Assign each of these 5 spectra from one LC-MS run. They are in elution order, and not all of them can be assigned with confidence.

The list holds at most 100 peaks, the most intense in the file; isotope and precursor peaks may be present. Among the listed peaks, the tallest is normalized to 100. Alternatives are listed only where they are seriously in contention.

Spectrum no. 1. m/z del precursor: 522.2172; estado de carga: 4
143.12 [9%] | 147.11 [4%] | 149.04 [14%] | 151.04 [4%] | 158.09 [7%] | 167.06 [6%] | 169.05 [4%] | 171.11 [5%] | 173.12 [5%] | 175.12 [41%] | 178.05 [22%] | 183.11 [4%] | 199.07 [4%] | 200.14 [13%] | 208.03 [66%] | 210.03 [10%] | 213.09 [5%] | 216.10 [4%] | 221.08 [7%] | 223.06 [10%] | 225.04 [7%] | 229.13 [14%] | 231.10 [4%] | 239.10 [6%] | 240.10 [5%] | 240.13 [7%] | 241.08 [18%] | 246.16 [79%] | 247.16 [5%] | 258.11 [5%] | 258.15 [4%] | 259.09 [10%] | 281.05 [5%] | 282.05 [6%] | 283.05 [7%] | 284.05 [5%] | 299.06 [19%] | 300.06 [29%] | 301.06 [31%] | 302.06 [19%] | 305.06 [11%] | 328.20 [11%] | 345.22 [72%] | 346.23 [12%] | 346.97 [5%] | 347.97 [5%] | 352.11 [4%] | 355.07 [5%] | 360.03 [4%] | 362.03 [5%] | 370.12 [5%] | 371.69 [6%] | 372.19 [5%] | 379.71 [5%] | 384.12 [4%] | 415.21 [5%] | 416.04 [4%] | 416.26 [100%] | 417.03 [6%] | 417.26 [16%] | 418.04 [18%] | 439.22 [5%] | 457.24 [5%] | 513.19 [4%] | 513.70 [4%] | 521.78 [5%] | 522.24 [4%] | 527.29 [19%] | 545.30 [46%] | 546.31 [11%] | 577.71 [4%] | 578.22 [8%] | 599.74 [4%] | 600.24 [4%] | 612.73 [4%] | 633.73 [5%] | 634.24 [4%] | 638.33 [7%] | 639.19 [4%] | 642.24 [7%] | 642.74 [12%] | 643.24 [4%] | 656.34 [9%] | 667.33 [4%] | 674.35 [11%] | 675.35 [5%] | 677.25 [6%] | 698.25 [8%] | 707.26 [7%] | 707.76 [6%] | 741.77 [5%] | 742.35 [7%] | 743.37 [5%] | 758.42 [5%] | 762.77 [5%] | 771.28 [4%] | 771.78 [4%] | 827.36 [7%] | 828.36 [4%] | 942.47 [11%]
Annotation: 143.12 is internal AV-CO | 158.09 is y1-NH3 | 171.11 is internal AV | 173.12 is y3++ | 175.12 is y1 | 183.11 is b2-NH3 | 200.14 is b2 | 229.13 is y2-NH3 | 231.10 is internal EE-CO | 240.10 is internal QE-H2O | 240.13 is internal EK-H2O | 241.08 is internal EE-H2O | 246.16 is y2 | 247.16 is y2 M+1 | 258.11 is internal QE | 258.15 is internal EK | 259.09 is internal EE | 328.20 is b3 | 345.22 is y3 | 346.23 is y3 M+1 | 416.26 is y4 | 417.26 is y4 M+1 | 457.24 is b4 | 513.19 is b8++ | 513.70 is b8++ M+1 | 527.29 is y5-H2O | 545.30 is y5 | 546.31 is y5 M+1 | 577.71 is b9++ | 642.24 is b10++ | 656.34 is y6-H2O | 674.35 is y6 | 771.28 is b12++ | 771.78 is b12++ M+1
Peptide call: AKQEEKEEEEEEEAVAR with an iron(III) ion in place of three protons (+52.911 Da); the site is not settled (good, 90%)

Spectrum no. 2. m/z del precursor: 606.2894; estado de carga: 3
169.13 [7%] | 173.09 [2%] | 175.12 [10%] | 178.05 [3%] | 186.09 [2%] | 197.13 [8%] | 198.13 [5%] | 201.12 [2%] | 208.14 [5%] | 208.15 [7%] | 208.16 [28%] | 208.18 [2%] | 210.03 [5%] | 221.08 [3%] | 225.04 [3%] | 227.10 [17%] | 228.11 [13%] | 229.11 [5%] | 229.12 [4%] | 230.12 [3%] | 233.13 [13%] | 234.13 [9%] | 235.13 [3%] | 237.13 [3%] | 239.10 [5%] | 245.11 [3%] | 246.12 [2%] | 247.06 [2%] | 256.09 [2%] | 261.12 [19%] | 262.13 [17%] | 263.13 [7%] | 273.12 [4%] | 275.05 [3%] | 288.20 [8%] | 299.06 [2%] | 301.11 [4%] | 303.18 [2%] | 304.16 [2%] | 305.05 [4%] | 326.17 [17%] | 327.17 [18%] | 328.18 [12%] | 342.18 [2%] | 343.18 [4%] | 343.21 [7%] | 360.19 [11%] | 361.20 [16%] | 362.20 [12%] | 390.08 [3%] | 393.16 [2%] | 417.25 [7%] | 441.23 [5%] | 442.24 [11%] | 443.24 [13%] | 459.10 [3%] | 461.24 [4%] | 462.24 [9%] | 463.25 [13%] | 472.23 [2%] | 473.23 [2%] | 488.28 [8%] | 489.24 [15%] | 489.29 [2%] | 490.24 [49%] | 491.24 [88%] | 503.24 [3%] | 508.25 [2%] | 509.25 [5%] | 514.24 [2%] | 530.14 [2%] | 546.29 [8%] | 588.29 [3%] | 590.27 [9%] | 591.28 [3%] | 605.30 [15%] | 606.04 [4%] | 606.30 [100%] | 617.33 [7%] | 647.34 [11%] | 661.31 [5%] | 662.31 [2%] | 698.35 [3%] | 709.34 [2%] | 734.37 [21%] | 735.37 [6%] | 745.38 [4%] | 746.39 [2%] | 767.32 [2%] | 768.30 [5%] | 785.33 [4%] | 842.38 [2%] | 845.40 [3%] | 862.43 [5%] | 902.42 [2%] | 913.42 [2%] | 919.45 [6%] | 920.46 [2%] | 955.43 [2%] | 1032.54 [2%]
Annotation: 175.12 is y1 | 273.12 is a2 | 288.20 is y2 | 301.11 is b2 | 393.16 is b6++ | 417.25 is y3 | 473.23 is y12+++ | 546.29 is y4 | 647.34 is y5 | 709.34 is y12++ | 734.37 is y6 | 735.37 is y6 M+1 | 767.32 is b6-H2O | 768.30 is b6-NH3 | 785.33 is b6 | 845.40 is y7-NH3 | 862.43 is y7 | 902.42 is y8-NH3 | 919.45 is y8 | 920.46 is y8 M+1 | 955.43 is b8 | 1032.54 is y9
Peptide call: [Carbamidomethyl]-NEVHTM[Oxidation]LGQSTEEIR (fair, 65%); NE[Carbamidomethyl]VHTM[Oxidation]LGQSTEEIR (speculative, 5%)

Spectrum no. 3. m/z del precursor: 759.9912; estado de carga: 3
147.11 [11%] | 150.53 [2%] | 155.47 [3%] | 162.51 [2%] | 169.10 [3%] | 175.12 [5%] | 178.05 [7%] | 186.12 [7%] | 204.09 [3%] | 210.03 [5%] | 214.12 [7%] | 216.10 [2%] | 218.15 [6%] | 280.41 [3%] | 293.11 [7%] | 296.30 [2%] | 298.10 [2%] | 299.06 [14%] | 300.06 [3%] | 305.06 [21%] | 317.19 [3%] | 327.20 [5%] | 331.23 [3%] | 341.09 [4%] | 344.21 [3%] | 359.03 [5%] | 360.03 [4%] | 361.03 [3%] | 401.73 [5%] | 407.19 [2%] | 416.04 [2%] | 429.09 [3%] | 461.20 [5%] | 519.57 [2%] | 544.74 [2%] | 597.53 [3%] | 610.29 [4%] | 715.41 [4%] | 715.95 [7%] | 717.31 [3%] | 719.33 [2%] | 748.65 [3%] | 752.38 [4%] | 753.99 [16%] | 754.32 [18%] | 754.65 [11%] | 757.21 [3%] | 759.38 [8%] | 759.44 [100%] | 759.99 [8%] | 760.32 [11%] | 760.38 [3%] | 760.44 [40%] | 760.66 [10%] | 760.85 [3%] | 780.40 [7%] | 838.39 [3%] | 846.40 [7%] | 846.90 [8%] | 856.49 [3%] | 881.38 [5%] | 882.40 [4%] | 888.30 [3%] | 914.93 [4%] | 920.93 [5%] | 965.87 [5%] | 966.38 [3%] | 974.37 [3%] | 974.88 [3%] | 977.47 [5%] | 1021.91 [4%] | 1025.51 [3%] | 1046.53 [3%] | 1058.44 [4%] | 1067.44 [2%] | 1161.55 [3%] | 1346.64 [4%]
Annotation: 147.11 is y1 | 218.15 is y2 | 331.23 is y3 | 344.21 is y6++ | 401.73 is y7++ | 610.29 is y16+++ | 752.38 is y13++ | 753.99 is p-H2O+++ | 754.32 is p-H2O+++ M+1 | 754.65 is p-H2O+++ M+2 | 757.21 is b6-H2O | 759.99 is p+++ | 888.30 is b7 | 914.93 is y16++ | 965.87 is b16-NH3++ | 974.37 is b16++ | 974.88 is b16++ M+1 | 1021.91 is b17-H2O++
Peptide call: EC[Carbamidomethyl]C[Carbamidomethyl]H[Oxidation]GDLLEC[Carbamidomethyl]ADDRAELAK (speculative, 35%)

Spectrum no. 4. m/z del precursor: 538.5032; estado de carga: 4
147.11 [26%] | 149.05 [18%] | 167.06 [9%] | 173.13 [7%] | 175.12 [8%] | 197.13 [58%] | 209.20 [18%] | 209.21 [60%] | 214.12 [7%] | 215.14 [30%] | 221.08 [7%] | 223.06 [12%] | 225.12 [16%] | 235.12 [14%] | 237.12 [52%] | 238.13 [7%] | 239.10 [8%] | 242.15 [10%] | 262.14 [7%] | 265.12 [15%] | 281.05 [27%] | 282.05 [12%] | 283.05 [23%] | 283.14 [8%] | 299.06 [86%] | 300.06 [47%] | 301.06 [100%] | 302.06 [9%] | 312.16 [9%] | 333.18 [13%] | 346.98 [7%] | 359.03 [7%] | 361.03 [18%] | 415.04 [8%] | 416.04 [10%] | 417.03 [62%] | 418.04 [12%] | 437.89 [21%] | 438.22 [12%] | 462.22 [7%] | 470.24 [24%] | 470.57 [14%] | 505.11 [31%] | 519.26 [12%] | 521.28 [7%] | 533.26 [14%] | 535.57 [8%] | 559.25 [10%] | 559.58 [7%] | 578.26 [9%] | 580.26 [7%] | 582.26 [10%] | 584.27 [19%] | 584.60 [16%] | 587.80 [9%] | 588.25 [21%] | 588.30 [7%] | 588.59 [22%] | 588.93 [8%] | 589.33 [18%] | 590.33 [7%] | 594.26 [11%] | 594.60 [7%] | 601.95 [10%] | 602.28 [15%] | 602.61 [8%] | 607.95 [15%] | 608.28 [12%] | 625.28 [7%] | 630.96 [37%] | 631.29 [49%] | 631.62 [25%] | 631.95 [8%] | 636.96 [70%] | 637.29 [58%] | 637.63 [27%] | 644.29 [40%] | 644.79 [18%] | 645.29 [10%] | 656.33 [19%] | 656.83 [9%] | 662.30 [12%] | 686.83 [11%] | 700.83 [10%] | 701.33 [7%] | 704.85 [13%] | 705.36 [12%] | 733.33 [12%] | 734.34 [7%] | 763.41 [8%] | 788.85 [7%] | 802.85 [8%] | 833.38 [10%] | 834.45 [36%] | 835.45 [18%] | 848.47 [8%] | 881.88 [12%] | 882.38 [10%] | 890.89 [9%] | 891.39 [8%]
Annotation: 147.11 is y1 | 215.14 is a2 | 225.12 is b2-H2O | 262.14 is y2 | 312.16 is b3-H2O | 333.18 is y3 | 462.22 is y4 | 533.26 is y5 | 580.26 is b10-H2O++ | 584.27 is y15+++ | 584.60 is y15+++ M+1 | 607.95 is y16+++ | 608.28 is y16+++ M+1 | 636.96 is y17+++ | 637.29 is y17+++ M+1 | 637.63 is y17+++ M+2 | 644.29 is y6-H2O | 645.29 is y6-H2O M+1 | 662.30 is y6 | 700.83 is b12-H2O++ | 701.33 is b12-H2O++ M+1 | 733.33 is y7 | 734.34 is y7 M+1
Peptide call: ELSAERPLNEQIAEAEADK, carrying a calcium ion in place of two protons (+37.947 Da) at an undetermined site (good, 90%)

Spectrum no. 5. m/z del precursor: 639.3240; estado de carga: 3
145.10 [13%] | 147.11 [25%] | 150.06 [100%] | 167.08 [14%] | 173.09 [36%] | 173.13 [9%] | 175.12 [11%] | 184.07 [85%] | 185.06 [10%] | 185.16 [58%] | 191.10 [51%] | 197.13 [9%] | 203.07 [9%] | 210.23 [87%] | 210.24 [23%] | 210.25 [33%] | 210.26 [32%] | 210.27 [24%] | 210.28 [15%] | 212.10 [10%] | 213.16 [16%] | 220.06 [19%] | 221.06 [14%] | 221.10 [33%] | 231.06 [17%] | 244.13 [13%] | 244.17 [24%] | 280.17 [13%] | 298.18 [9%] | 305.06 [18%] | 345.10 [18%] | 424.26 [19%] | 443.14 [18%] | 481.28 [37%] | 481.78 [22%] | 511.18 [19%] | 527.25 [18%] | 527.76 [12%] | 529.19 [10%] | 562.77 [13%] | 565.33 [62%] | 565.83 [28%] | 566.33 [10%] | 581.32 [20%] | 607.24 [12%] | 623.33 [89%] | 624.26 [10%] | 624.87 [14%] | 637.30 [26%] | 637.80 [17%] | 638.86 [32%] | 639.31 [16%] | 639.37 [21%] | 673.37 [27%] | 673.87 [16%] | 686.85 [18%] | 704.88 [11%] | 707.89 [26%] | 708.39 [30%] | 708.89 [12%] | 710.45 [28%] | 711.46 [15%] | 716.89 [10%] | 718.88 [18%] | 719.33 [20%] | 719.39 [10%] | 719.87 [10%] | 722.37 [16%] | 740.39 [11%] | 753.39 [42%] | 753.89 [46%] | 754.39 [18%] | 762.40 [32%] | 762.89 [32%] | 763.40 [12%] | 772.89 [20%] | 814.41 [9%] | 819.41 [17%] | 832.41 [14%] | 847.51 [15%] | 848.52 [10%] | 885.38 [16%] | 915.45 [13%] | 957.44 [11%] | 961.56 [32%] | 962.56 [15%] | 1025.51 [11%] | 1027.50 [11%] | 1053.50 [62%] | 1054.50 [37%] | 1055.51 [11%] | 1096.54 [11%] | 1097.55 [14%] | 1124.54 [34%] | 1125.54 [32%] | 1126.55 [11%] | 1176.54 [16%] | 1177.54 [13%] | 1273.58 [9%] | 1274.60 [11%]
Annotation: 173.09 is y2-H2O | 191.10 is y2 | 244.13 is y3-H2O | 424.26 is b7++ | 481.28 is b8++ | 481.78 is b8++ M+1 | 565.33 is b10++ | 565.83 is b10++ M+1 | 566.33 is b10++ M+2 | 710.45 is b6 | 711.46 is b6 M+1 | 718.88 is b12++ | 719.39 is b12++ M+1 | 753.39 is b13-H2O++ | 753.89 is b13-H2O++ M+1 | 754.39 is b13-H2O++ M+2 | 762.40 is b13++ | 762.89 is b13++ M+1 | 763.40 is b13++ M+2 | 819.41 is b14-NH3++ | 847.51 is b7 | 848.52 is b7 M+1 | 961.56 is b8 | 962.56 is b8 M+1
Peptide call: VRVELLHNPAFC[Carbamidomethyl]SMATA (firm, 99%)
Precursor mass error: +3.0 ppm
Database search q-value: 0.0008
Residues whose order the peaks leave open: V1-L6, P9-A10, F11-C12, M14-A15, T16-A17

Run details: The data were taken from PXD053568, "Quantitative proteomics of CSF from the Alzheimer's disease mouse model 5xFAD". The biological material was derived from Mus musculus. The study tests how amyloid pathology in the 5xFAD Alzheimer's disease mouse model changes the cerebrospinal fluid proteome, using an improved CSF collection method. CSF from 7-month-old 5xFAD mice and wild-type littermates (n = 5 each) was analysed by label-free LC-MS/MS with both data-dependent and data-independent acquisition. The sample: material: cerebrospinal fluid. Enzyme used for proteolysis: trypsin. Spectra were acquired by HCD fragmentation; the instrument was Q Exactive HF.